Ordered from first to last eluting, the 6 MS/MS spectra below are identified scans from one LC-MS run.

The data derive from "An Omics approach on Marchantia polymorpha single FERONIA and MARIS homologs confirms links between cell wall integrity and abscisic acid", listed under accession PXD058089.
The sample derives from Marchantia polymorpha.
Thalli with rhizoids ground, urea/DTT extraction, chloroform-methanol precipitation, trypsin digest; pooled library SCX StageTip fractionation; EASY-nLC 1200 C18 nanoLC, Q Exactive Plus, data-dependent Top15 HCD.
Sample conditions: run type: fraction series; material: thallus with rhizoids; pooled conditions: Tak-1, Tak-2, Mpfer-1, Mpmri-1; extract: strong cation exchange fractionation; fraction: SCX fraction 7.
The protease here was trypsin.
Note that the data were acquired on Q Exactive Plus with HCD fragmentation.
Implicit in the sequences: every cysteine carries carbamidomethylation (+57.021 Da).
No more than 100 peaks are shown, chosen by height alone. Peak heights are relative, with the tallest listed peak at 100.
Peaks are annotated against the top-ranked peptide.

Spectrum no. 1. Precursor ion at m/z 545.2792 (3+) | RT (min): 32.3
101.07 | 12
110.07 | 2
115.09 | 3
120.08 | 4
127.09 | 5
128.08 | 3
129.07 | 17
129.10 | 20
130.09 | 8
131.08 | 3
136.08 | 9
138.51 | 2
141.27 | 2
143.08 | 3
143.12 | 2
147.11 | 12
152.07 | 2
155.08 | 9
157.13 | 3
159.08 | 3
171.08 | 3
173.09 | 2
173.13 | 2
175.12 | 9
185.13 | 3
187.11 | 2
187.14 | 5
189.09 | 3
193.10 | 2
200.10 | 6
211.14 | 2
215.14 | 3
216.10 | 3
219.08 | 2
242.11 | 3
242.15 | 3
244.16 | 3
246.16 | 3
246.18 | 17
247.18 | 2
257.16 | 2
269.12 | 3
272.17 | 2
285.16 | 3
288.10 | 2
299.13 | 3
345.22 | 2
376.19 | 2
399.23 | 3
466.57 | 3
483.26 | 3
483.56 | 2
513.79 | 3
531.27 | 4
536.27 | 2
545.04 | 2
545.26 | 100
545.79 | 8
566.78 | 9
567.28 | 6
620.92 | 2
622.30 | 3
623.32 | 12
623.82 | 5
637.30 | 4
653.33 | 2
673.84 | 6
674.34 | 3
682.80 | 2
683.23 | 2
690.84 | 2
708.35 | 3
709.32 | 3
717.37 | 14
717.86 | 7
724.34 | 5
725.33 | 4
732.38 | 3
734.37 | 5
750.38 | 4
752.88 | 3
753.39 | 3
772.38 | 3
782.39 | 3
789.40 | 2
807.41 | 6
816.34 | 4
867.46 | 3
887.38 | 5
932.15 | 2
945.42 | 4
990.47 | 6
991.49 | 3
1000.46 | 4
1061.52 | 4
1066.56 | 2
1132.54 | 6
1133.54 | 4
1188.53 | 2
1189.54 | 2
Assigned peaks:
101.07 a(2)
129.07 b(2)
129.10 y(1)-H2O
130.09 y(1)-NH3
147.11 y(1)
200.10 b(3)
216.10 int(GAS)
246.18 y(2)
247.18 y(2) 13C
269.12 b(4)-H2O
483.26 b(6)-H2O
531.27 y(9)++
566.78 y(10)++
567.28 y(10)++ 13C
623.32 y(11)++
623.82 y(11)++ 13C
673.84 y(12)++
674.34 y(12)++ 13C
708.35 y(13)-H2O++
717.37 y(13)++
752.88 y(14)++
753.39 y(14)++ 13C
772.38 y(15)-H2O++
990.47 y(8)
1061.52 y(9)
1132.54 y(10)
1133.54 y(10) 13C
Assignment: AGASTLAASEERQDVK as its M+1 isotope 0.99

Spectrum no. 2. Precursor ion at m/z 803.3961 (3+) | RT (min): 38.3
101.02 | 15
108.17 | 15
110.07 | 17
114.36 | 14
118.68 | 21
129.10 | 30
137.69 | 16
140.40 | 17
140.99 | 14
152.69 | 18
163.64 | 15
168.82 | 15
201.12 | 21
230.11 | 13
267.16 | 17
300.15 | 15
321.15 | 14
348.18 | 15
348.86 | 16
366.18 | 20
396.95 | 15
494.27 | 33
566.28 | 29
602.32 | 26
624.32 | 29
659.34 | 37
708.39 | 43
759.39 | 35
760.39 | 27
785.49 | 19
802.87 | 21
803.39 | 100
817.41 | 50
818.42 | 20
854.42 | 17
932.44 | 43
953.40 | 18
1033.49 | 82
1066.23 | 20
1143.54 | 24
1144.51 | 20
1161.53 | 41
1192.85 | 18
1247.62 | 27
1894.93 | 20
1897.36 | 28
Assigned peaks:
110.07 imm. H
201.12 a(2)
366.18 b(3)
494.27 b(4)
566.28 b(11)-NH3++
602.32 y(5)
624.32 b(12)++
659.34 y(6)
803.39 prec+++
817.41 y(8)
818.42 y(8) 13C
932.44 y(9)
1033.49 y(10)
1143.54 y(11)-H2O
1144.51 y(11)-NH3
1161.53 y(11)
1247.62 b(12)
Assignment: DIHKPIEGSNGVQTN[Deamidated]GTGPTQTR 0.90

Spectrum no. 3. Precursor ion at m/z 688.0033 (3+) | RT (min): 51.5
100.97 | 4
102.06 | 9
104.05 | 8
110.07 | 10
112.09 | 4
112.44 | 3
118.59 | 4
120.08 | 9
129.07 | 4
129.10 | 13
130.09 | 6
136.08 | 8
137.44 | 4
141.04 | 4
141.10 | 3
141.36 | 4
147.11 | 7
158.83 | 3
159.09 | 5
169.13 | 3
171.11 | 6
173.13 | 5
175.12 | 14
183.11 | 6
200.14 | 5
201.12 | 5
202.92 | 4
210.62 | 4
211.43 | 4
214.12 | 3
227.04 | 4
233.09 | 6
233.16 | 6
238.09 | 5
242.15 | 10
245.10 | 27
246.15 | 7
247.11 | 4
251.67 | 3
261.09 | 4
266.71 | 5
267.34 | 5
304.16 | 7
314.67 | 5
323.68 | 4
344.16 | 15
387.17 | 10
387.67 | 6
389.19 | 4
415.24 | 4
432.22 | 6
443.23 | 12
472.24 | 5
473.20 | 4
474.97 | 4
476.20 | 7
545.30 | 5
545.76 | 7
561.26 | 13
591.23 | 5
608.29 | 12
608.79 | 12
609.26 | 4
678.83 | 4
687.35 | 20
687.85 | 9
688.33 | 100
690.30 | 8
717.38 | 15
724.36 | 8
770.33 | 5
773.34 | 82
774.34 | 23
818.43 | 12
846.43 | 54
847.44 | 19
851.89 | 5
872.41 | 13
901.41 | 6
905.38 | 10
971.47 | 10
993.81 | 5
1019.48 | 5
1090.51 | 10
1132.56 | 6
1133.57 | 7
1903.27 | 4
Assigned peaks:
102.06 imm. E
104.05 imm. M
112.09 imm. R-NH3
173.13 int(SI-CO)
175.12 y(1)
183.11 int(SI-H2O)
201.12 int(SI)
245.10 int(PM[Oxidation])
246.15 y(2)
314.67 b(6)-H2O++
323.68 b(6)++
344.16 int(PM[Oxidation]V)
387.17 y(7)++
387.67 y(7)++ 13C
432.22 b(4)
443.23 int(PM[Oxidation]VV)
472.24 b(9)++
545.30 b(5)
545.76 b(10)++
561.26 y(5)
608.29 y(11)++
608.79 y(11)++ 13C
717.38 b(7)
773.34 y(7)
774.34 y(7) 13C
818.43 a(8)
846.43 b(8)
847.44 b(8) 13C
872.41 y(8)
971.47 y(9)
1090.51 b(10)
Assignment: RSTSITAEPM[Oxidation]VVPDEGEAR as its M+1 isotope 0.99

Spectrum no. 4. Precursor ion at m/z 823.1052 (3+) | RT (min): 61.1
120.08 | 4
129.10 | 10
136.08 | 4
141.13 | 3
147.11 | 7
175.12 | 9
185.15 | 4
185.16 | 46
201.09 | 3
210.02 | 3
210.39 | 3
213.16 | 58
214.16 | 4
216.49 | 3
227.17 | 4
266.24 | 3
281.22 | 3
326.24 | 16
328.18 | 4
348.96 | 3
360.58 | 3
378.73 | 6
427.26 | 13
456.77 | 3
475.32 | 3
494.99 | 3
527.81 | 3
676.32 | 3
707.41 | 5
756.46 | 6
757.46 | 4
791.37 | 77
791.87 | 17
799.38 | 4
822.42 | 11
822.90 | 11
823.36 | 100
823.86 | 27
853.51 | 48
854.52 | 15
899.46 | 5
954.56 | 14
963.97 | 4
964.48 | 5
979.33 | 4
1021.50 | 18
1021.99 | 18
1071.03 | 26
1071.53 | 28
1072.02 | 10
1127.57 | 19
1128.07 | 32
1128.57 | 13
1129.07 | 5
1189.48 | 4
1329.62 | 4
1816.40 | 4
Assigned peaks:
129.10 y(1)-H2O
147.11 y(1)
185.16 a(2)
213.16 b(2)
214.16 b(2) 13C
227.17 int(LI)
326.24 b(3)
328.18 int(IVD)
378.73 y(7)++
427.26 y(8)++
475.32 y(4)
756.46 y(7)
757.46 y(7) 13C
853.51 y(8)
854.52 y(8) 13C
899.46 y(16)++
954.56 y(9)
963.97 y(17)++
964.48 y(17)++ 13C
1021.50 y(18)++
1021.99 y(18)++ 13C
1071.03 y(19)++
1071.53 y(19)++ 13C
1127.57 y(20)++
1128.07 y(20)++ 13C
1128.57 y(20)++ 13C2
1129.07 y(20)++ 13C3
Assignment: VLIVDEEDDEKQVTPPPSSLKK as its M+1 isotope 0.90

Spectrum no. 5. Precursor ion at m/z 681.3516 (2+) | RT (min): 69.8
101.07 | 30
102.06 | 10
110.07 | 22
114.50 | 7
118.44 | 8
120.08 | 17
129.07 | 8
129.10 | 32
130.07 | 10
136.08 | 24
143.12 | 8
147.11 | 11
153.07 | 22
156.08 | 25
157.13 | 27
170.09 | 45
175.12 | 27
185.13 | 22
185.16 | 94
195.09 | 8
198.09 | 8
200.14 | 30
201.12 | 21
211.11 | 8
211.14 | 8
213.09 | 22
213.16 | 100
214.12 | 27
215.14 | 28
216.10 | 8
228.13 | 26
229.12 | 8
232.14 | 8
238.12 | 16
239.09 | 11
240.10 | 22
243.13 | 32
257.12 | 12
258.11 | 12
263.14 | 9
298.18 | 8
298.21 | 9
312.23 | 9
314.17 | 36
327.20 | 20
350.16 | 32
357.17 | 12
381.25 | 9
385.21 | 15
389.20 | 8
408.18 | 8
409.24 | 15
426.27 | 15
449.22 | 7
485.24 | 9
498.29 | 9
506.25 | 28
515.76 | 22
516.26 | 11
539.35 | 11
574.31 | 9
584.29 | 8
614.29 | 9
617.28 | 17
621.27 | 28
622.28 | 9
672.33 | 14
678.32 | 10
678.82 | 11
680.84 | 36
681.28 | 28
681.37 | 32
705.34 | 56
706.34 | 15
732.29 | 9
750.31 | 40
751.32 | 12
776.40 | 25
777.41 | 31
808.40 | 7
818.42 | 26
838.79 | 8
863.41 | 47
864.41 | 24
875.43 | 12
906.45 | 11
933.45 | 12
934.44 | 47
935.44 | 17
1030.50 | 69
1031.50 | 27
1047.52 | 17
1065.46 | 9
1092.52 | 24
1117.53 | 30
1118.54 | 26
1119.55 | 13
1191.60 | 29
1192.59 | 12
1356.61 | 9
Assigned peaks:
101.07 imm. Q
102.06 a(1)
175.12 y(1)
215.14 a(2)
243.13 b(2)
298.21 int(LAL)
314.17 b(3)
385.21 int(ALEA)
409.24 b(4)-H2O
498.29 b(5)
515.76 y(9)-NH3++
516.26 y(9)-NH3++ 13C
621.27 y(5)
672.33 prec-NH3++
680.84 prec++
732.29 y(6)-H2O
750.31 y(6)
751.32 y(6) 13C
863.41 y(7)
864.41 y(7) 13C
934.44 y(8)
935.44 y(8) 13C
1030.50 y(9)-NH3
1031.50 y(9)-NH3 13C
1047.52 y(9)
Assignment: ELALALEASQCR as its M+1 isotope 0.99

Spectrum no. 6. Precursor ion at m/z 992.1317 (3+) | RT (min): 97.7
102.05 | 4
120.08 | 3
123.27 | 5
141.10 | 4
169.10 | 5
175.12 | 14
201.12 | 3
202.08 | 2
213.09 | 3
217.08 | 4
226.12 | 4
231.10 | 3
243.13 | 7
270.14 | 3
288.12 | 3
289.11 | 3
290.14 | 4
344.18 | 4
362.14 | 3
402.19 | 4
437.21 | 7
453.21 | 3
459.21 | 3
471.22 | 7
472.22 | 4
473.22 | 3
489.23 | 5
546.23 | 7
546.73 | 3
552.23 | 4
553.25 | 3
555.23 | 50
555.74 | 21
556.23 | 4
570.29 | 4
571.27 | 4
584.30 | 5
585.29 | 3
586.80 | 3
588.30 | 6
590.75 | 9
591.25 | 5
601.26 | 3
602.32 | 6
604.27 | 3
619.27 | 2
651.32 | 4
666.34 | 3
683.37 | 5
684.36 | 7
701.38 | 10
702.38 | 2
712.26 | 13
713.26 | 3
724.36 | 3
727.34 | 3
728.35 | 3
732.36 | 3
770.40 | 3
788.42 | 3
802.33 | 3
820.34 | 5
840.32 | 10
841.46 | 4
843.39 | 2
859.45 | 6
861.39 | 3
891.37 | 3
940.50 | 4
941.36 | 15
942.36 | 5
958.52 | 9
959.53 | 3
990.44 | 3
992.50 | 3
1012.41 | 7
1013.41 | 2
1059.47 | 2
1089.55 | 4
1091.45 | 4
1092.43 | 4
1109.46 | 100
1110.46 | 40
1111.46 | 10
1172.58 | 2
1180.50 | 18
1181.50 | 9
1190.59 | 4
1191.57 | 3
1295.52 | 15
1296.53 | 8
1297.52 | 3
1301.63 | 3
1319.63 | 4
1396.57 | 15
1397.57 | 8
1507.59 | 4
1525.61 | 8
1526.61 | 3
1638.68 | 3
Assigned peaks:
102.05 imm. E
120.08 imm. F
141.10 int(AP-CO)
169.10 int(AP)
175.12 y(1)
201.12 b(2)
202.08 int(SN)
213.09 int(TE-H2O)
217.08 int(TD)
231.10 int(TE)
243.13 int(EL)
270.14 int(PAT)
288.12 int(TDA)
289.11 int(SNS)
290.14 y(2)
344.18 int(TEL)
402.19 b(4)
437.21 y(3)
459.21 int(LETD)
471.22 b(5)-H2O
472.22 b(5)-H2O 13C
473.22 int(TELE)
489.23 b(5)
546.23 y(9)-H2O++
546.73 y(9)-H2O++ 13C
552.23 y(4)
555.23 y(9)++
555.74 y(9)++ 13C
556.23 y(9)++ 13C2
584.30 b(6)-H2O
585.29 b(6)-NH3
590.75 y(10)++
591.25 y(10)++ 13C
602.32 b(6)
683.37 b(7)-H2O
684.36 b(7)-NH3
701.38 b(7)
702.38 b(7) 13C
712.26 y(5)
713.26 y(5) 13C
770.40 b(8)-H2O
788.42 b(8)
840.32 y(6)
859.45 b(9)
940.50 b(10)-H2O
941.36 y(7)
942.36 y(7) 13C
958.52 b(10)
1012.41 y(8)
1013.41 y(8) 13C
1091.45 y(9)-H2O
1092.43 y(9)-NH3
1109.46 y(9)
1110.46 y(9) 13C
1111.46 y(9) 13C2
1180.50 y(10)
1181.50 y(10) 13C
1295.52 y(11)
1296.53 y(11) 13C
1297.52 y(11) 13C2
1396.57 y(12)
1397.57 y(12) 13C
1507.59 y(13)-H2O
1525.61 y(13)
1526.61 y(13) 13C
1638.68 y(14)
Assignment: ISNSSLVSAVM[Oxidation]TELETDAPATQCDFDR as its M+1 isotope 0.90